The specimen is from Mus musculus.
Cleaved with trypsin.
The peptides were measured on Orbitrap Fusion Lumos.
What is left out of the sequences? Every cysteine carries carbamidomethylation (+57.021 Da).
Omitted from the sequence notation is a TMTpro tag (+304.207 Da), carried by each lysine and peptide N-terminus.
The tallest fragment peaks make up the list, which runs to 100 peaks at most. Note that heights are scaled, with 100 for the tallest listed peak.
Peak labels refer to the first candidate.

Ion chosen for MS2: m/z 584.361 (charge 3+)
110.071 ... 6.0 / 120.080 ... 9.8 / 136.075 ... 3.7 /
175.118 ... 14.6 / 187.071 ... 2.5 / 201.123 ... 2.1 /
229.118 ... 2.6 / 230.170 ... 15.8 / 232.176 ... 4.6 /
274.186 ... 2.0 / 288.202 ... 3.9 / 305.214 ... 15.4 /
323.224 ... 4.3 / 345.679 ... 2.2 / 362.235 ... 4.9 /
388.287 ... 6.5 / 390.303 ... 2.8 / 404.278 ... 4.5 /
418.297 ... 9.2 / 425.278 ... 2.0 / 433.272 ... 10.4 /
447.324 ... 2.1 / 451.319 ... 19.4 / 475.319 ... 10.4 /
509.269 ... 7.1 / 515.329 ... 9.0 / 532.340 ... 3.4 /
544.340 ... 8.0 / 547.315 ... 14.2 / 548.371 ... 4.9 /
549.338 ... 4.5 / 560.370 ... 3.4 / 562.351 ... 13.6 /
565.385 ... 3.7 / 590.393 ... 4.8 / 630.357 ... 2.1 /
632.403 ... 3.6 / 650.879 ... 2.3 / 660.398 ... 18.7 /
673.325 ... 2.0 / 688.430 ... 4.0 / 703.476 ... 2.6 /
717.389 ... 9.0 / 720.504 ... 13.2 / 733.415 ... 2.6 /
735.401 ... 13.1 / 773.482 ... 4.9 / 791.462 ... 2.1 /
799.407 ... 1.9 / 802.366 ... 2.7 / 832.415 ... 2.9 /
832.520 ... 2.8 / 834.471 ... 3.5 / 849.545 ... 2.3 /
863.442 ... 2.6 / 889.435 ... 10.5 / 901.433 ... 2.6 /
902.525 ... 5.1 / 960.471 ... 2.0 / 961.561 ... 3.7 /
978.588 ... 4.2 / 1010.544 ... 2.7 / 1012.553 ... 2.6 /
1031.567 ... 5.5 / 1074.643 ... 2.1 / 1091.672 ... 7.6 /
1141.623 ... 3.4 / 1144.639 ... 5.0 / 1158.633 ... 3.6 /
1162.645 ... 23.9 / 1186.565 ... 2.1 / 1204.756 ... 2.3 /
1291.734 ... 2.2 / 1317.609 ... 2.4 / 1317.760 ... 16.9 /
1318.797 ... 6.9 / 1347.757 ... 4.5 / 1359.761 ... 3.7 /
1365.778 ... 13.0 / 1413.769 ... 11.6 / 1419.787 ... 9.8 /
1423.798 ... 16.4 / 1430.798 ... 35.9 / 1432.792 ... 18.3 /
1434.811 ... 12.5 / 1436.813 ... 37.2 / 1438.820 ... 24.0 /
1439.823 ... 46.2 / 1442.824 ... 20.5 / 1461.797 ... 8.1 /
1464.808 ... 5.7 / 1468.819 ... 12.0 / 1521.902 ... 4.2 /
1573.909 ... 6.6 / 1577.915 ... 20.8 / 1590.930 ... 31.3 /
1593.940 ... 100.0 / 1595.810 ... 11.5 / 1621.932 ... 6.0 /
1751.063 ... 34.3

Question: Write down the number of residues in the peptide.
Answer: Its length is 9 residues.

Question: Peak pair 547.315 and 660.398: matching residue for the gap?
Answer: Gap 113.083: leucine or isoleucine (L/I), residue mass 113.084.

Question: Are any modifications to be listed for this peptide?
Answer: No reportable modification.

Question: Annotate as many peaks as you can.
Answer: 451.319 (y1+), 720.504 (y3+), 849.545 (y4+), 425.278 (y4++), 978.588 (y5+), 1091.672 (y6+), 1204.756 (y7+), 1318.797 (y8+), 433.272 (b1+), 547.315 (b2+), 660.398 (b3+), 773.482 (b4+), 902.525 (b5+), 1031.567 (b6+), 650.879 (b8++), 590.393 (y2-NH3+), 703.476 (y3-NH3+), 832.520 (y4-NH3+), 961.561 (y5-NH3+), 1074.643 (y6-NH3+), 632.403 (a3+), 1751.063 (prec+), 305.214 (cleaved tag)

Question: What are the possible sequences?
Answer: QNLIEELRK
Estimated probability: 99%
Close rivals: none in contention

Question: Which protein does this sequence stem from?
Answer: mRNA turnover protein 4 homolog (Mrto4, Q9D0I8), residues 24 to 32.

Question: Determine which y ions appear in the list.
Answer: y1, y3, y4, y5, y6, y7 and y8.

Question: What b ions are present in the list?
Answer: b1, b2, b3, b4, b5, b6 and b8.

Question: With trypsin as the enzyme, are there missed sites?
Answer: n = 1; after R8.